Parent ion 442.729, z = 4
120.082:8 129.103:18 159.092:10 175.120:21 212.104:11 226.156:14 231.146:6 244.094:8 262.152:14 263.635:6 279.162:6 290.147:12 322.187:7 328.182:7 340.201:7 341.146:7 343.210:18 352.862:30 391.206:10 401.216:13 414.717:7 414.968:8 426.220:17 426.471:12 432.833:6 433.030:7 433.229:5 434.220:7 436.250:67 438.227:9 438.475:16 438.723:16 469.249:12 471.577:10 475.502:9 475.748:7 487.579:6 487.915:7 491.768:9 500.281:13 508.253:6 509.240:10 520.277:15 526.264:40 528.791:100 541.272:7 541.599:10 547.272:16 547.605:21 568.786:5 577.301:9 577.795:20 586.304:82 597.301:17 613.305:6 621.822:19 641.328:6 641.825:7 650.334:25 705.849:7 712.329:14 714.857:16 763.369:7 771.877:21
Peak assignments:
- 500.28: y10^2+
- 528.79: y11^2+
- 352.86: y11^3+
- 586.30: y12^2+
- 391.21: y12^3+
- 621.82: y13^2+
- 650.33: y14^2+
- 714.86: y15^2+
- 129.10: y1-18
- 491.77: y10-17^2+
- 520.28: y11-17^2+
- 577.30: y12-18^2+
- 577.80: y12-17^2+
- 613.31: y13-17^2+
- 641.33: y14-18^2+
- 641.83: y14-17^2+
- 705.85: y15-18^2+
- 438.23: parent-18^4+
- 438.48: parent-17^4+
- 226.16: int. KP
- 244.09: int. GAD
- 438.72: parent-17^4+ 13C
Ranked matches:
  PLEEGADGKEGKPGAQGK [probable, 90%]
Modified residues: none; Matched intensity: 47%; Bond coverage: 6 of 17; Observed mass: 1766.887 Da

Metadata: Organism: Homo sapiens. Ions fragmented via HCD.